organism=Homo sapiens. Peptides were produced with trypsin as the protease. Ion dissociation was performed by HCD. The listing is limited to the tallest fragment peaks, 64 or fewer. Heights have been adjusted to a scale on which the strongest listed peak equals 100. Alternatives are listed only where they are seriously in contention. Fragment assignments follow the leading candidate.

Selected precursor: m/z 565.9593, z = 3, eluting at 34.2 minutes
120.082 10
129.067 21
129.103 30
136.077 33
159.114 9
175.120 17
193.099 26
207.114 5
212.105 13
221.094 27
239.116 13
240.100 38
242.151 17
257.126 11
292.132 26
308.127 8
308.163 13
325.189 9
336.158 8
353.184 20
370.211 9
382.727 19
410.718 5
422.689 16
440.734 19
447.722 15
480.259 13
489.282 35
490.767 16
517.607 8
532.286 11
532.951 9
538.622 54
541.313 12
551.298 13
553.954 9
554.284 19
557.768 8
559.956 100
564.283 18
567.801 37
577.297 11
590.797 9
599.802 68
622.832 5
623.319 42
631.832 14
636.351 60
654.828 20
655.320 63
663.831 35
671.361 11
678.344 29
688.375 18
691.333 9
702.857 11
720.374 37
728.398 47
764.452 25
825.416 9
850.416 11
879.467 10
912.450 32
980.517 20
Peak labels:
- 175.120: y1
- 489.282: y4
- 636.351: y5
- 764.452: y6
- 382.727: y6^2
- 879.467: y7
- 980.517: y8
- 490.767: y8^2
- 564.283: y9^2
- 599.802: y10^2
- 663.831: y11^2
- 720.374: y12^2
- 257.126: b2
- 370.211: b3
- 532.286: y9-CH4SO^2
- 567.801: y10-CH4SO^2
- 590.797: y10-H2O^2
- 631.832: y11-CH4SO^2
- 654.828: y11-H2O^2
- 655.320: y11-NH3^2
- 688.375: y12-CH4SO^2
- 239.116: b2-H2O
- 240.100: b2-NH3
- 353.184: b3-NH3
- 480.259: b4-H2O
- 551.298: b5-H2O
- 559.956: precursor-H2O^3
- 242.151: internal QL
- 120.082: immonium F
Rank 1: QQLQAM[Oxidation]TDKFSNLR
How sure: high, 99%
Share of listed intensity explained: 56%; Bonds covered: 10 of 13; Measured neutral mass: 1694.856 Da